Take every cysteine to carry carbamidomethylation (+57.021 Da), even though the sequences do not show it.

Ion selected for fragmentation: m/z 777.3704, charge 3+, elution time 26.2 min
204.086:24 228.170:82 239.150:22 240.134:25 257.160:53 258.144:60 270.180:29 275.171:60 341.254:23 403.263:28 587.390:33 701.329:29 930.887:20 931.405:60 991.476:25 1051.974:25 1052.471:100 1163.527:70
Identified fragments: none
First choice: no confident match

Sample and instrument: This one is from Dreissena polymorpha. Enzymatic digestion was performed using trypsin. Note that the instrument was Q Exactive HF.